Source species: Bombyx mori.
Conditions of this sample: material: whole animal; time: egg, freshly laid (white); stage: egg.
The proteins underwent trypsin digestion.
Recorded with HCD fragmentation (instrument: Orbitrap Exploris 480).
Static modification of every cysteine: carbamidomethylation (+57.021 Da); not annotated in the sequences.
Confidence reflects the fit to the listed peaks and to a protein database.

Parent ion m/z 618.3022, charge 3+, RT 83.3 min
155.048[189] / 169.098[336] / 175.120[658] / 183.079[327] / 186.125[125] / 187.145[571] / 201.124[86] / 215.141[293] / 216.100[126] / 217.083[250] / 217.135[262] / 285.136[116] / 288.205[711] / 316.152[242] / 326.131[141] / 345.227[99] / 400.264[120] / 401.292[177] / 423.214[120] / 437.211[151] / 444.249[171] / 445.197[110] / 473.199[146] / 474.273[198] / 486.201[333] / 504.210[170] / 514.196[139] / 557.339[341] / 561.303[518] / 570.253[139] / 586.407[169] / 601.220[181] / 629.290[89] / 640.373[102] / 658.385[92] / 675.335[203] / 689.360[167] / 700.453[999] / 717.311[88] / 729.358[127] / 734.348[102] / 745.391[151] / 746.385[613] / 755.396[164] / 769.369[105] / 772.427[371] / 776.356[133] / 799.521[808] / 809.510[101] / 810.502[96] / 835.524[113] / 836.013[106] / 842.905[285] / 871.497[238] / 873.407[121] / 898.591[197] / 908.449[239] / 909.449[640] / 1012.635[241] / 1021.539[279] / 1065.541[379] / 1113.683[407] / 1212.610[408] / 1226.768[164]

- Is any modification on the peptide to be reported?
  Yes, namely formylation on K8.

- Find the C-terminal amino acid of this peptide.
  Arginine, i.e. R.

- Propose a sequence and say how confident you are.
  APFGMHFK(+27.99)YGQSGEIR
Est. probability: 90%

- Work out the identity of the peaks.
  175.120 = y(1), 288.205 = y(2), 474.273 = y(4), 561.303 = y(5), 689.360 = y(6), 746.385 = y(7), 909.449 = y(8), 1065.541 = y(9), 1212.610 = y(10), 675.335 = y(11) 2+, 769.369 = y(13) 2+, 842.905 = y(14) 2+, 169.098 = b(2), 729.358 = y(7)-NH3, 326.131 = int GMH, 473.199 = int FGMH, 570.253 = int PFGMH

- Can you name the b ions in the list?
  b2.

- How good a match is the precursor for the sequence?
  Using the theoretical m/z of 618.2982, one obtains an error of +6.5 ppm.